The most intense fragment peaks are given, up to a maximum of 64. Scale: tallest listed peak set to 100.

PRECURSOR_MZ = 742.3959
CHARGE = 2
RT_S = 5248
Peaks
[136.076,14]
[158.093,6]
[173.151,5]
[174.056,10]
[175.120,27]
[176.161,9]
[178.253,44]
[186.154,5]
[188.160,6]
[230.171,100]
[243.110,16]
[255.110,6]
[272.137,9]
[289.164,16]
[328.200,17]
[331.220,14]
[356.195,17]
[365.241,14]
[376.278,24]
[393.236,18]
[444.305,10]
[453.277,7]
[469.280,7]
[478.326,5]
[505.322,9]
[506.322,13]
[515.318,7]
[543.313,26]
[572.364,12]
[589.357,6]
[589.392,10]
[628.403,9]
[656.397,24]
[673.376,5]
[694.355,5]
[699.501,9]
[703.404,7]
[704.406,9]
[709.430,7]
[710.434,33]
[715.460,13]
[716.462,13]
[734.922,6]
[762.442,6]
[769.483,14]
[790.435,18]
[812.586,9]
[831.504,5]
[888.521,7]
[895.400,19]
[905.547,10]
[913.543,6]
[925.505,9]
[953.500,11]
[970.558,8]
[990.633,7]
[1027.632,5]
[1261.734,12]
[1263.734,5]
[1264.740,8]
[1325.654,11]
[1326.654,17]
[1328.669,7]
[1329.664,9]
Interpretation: [+229.1629]-TIQW[+31.9898]YLENR [very likely, 90%]
Modified residues: a TMT 6/10/11-plex tag on the N-terminus and dioxidation on W4; Monoisotopic mass: 1482.7670 Da; Error: +6.9 ppm; Intensity explained: 33%; Bonds covered: 7 of 8; Protein: dTDP-glucose 4,6-dehydratase (Dhaf_4468, B8FVR9); Protein positions: 307-315; Measured neutral mass: 1482.777 Da; Order not shown by the fragments: L6-E7
Fragment matches: 230.171 whole tag, 175.120 y1+, 895.400 y6-NH3+, 790.435 b4+, 289.164 y2+, 331.220 b1+, 136.076 imm. Y, 572.364 b3+, 953.500 b5+, 444.305 b2+, 925.505 a5+, 272.137 y2-NH3+, 762.442 a4+, 158.093 y1-NH3+, 694.355 y5+

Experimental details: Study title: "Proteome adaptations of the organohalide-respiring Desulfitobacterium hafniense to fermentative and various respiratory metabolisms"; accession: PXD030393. The sample material stems from Desulfitobacterium hafniense DCB-2. Conditions of this sample: strain: DCB-2; material: cells; extract: OFF-Gel peptide fraction; fraction: 07. Proteolytic enzyme: trypsin. Precursors were fragmented using HCD; instrument: Orbitrap Fusion Lumos.